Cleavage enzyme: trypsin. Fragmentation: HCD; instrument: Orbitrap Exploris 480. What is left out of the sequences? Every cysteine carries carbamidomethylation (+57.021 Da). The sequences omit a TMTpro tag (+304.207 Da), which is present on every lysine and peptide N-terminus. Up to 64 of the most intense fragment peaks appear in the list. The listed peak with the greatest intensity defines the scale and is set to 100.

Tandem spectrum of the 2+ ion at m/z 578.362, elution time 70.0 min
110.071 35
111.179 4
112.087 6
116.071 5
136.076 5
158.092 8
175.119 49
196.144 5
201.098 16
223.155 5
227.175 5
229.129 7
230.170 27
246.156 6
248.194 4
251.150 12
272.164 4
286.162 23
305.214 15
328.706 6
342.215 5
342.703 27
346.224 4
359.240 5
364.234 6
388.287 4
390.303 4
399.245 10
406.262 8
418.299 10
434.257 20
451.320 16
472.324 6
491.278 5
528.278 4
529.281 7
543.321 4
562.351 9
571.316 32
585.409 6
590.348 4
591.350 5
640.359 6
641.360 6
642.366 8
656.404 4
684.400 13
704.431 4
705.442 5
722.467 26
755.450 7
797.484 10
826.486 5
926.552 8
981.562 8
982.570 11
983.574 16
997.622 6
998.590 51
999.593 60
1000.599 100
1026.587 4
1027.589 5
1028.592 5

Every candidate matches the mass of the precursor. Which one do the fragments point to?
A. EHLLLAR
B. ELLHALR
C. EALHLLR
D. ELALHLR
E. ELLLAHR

A: EHLLLAR. b and y ions matched: 11 for A, 6 for B, 4 for C, 3 for D and 3 for E.

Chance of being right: 0.99
Peak annotations: [(110.07, "imm. H"), (112.09, "imm. R-17"), (158.09, "y1-17"), (175.12, "y1"), (229.13, "y2-17"), (246.16, "y2"), (305.21, "whole tag"), (342.22, "y3-17"), (359.24, "y3"), (364.23, "internal HLL"), (399.25, "b4(2+)"), (406.26, "a1"), (434.26, "b1"), (472.32, "y4"), (543.32, "a2"), (571.32, "b2"), (585.41, "y5"), (656.40, "a3"), (684.40, "b3"), (705.44, "y6-17"), (722.47, "y6"), (797.48, "b4")]